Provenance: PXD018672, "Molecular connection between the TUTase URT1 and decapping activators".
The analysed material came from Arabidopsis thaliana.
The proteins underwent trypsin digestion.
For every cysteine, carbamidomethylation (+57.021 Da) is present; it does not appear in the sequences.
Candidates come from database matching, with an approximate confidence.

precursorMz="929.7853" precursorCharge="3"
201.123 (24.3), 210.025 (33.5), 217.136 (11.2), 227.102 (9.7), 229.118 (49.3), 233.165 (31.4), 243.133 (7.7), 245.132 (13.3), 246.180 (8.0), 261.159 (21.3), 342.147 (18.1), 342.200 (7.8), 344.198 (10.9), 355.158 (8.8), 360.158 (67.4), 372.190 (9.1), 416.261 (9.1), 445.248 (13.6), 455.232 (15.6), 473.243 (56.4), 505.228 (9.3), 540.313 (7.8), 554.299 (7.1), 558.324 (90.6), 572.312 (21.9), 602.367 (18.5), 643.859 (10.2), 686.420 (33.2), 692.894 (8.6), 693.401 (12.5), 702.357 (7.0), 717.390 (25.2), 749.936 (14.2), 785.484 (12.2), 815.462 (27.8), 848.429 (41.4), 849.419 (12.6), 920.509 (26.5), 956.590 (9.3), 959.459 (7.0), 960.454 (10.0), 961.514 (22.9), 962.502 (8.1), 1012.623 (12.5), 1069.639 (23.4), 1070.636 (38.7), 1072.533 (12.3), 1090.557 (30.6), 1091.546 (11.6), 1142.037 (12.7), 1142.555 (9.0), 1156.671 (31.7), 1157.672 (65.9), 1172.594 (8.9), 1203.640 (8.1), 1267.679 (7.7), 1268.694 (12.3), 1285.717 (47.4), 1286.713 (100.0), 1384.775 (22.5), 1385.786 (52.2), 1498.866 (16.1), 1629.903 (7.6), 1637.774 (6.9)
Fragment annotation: y3 +IQR (416.261), y5 +SV (602.367), y6 +D (717.390), y7 +M (848.429), y8 +I (961.514), y9 +E (1090.557), y10 +I (1203.640), y14 (1637.774), b2 +FL (261.159), b4 +ED (505.228), y9-18 (1072.533), b3-18 (372.190), a2 (233.165)
Likeliest peptide: FLEDPEQYKSSEMIEIMDSVIQR (prob. 90%)
Modifications: none; Chemical formula: C121H191N29O42S2; Monoisotopic mass: 2786.3143 Da; Precursor mass error: +7.1 ppm; Explained intensity: 17%; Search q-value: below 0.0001